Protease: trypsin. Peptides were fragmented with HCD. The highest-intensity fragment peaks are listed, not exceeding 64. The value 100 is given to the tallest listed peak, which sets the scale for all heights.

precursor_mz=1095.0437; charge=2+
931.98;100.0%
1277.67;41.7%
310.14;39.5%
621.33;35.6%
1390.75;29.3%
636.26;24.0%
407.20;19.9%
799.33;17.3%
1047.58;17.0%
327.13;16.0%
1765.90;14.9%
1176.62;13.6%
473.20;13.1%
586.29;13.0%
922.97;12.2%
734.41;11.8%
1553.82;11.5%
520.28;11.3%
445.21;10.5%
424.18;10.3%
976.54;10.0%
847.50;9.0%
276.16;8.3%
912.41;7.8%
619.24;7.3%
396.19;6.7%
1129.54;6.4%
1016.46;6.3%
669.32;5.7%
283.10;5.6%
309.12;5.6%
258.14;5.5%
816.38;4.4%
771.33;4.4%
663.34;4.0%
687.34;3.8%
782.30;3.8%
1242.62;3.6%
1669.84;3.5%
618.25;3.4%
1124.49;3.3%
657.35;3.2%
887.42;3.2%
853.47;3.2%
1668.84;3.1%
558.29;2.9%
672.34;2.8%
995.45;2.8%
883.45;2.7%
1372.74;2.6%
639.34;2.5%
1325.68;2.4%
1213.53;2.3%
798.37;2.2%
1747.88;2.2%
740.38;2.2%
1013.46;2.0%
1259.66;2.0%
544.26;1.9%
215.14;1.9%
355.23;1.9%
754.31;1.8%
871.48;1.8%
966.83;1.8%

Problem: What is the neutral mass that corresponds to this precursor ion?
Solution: 2188.073 Da, found by subtracting 1.00728 from the m/z and multiplying the difference by 2.

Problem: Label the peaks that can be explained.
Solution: [(276.16, "y2+"), (407.20, "y3+"), (520.28, "y4+"), (621.33, "y5+"), (734.41, "y6+"), (847.50, "y7+"), (976.54, "y8+"), (1047.58, "y9+"), (1176.62, "y10+"), (1277.67, "y11+"), (639.34, "y11++"), (1390.75, "y12+"), (1553.82, "y13+"), (1668.84, "y14+"), (1765.90, "y15+"), (883.45, "y15++"), (931.98, "y16++"), (327.13, "b3+"), (424.18, "b4+"), (636.26, "b6+"), (799.33, "b7+"), (912.41, "b8+"), (1013.46, "b9+"), (1213.53, "b11+"), (258.14, "y2-H2O+"), (1259.66, "y11-H2O+"), (1372.74, "y12-H2O+"), (1747.88, "y15-H2O+"), (922.97, "y16-H2O++"), (309.12, "b3-H2O+"), (618.25, "b6-H2O+"), (619.24, "b6-NH3+"), (782.30, "b7-NH3+"), (995.45, "b9-H2O+"), (1124.49, "b10-H2O+"), (396.19, "a4+"), (771.33, "a7+"), (215.14, "internal-LT"), (310.14, "internal-PPD"), (473.20, "internal-PPDY"), (586.29, "internal-PPDYL"), (687.34, "internal-PPDYLT"), (1669.84, "y14+ isotope")]

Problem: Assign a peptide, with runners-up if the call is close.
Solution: [-17.0265]-QTNPPDYLTEAELITLMEK
Assignment confidence: 0.99
Close rivals: -

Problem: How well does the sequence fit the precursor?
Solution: Since the calculated m/z is 1095.0378, the error works out to +5.4 ppm.

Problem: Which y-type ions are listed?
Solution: y2, y3, y4, y5, y6, y7, y8, y9, y10, y11, y12, y13, y14, y15 and y16.

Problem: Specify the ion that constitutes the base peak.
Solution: The m/z 931.98 peak is y16++, meaning the last 16 residues (PPDYLTEAELITLMEK), charge 2+.

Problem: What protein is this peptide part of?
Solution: DNA topoisomerase 3-beta-1 (TOP3B, O95985), residues 487 to 505.